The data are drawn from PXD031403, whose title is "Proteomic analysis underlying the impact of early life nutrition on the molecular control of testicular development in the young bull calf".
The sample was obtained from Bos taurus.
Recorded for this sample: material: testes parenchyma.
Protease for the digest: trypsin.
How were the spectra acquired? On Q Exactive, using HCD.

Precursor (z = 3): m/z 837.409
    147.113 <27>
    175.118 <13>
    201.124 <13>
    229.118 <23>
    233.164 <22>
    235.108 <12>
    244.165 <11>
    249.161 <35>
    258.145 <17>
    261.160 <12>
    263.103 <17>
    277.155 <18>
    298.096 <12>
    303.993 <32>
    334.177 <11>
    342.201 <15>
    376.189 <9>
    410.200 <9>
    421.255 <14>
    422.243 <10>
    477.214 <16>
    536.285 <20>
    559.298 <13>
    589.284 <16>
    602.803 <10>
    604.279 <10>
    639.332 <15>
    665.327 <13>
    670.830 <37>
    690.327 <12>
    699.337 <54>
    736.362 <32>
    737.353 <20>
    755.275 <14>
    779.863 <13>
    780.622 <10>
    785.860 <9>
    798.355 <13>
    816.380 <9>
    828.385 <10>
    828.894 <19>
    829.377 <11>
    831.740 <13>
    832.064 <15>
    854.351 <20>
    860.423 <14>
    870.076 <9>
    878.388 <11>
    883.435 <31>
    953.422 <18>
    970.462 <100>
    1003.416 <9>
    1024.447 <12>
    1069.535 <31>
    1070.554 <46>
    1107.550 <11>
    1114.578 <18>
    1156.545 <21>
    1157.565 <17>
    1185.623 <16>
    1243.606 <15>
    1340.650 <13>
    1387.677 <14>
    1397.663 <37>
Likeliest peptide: C(+57.02)HEDNVVVAVDSATNQVLHFQK (near certain, 99%)
Elemental formula: C107H168N32O36S
Calculated monoisotopic mass: 2509.2020 Da
Share of listed intensity explained: 18%
Backbone bonds with an ion: 11 of 21
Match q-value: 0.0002
Measured neutral mass: 2509.205 Da
Order not fixed by the main ion series: C1-H2, E3-V6, D11-S12, T14-L18, F20-Q21
Annotated peaks: y1 147.113 | y2-NH3 258.145 | b2 298.096 | y3 422.243 | b8++ 477.214 | y4 559.298 | b6 755.275 | prec-NH3+++ 831.740 | b7 854.351 | b8 953.422 | b9 1024.447 | y9 1114.578 | y10 1185.623 | y12 1387.677
Looks chimeric with: LYGPSSVSFAEDFVR, charge 2, m/z 837.41; its peaks: y1 175.118 | b2 277.155 | b3 334.177 | y3 421.255 | y4 536.285 | y5 665.327 | y6 736.362 | y7 883.435 | y8 970.462 | y9 1069.535 | y12 1340.650 | y13 1397.663